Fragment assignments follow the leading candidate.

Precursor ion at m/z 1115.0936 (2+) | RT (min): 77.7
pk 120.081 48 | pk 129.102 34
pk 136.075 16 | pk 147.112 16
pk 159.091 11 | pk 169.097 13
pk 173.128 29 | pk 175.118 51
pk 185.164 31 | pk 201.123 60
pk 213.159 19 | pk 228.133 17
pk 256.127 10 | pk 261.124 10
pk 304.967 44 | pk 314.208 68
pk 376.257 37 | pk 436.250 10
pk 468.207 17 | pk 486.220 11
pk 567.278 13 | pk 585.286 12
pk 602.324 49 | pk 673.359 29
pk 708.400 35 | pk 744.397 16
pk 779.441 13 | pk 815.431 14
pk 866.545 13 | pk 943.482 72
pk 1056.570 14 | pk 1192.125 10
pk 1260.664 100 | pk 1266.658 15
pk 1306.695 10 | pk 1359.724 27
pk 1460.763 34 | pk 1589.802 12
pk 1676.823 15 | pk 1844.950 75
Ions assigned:
y1	175.118
y6	602.324
y7	673.359
y8	744.397
y9	815.431
y11	943.482
y12	1056.570
y14	1260.664
y15	1359.724
y16	1460.763
y17	1589.802
y20	1844.950
b2	201.123
b3	314.208
a2	173.128
internal AP	169.097
internal GLG	228.133
internal PAS	256.127
internal PASET	486.220
internal PASETV	585.286
imm(F)	120.081
Best candidate: SLLAPASETVFGLGAAAAPTSAAR (very strong)
Mods: none
Molecular formula: C98H161N27O32
Share of listed intensity explained: 68%
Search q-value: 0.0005
Taxon: Mus musculus

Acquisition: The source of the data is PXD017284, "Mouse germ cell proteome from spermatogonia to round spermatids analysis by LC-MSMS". Organism: Mus musculus. Sample details: material: male germ cells; fraction: fraction 5. Enzyme: trypsin. Which instrument and fragmentation? Q Exactive HF and HCD.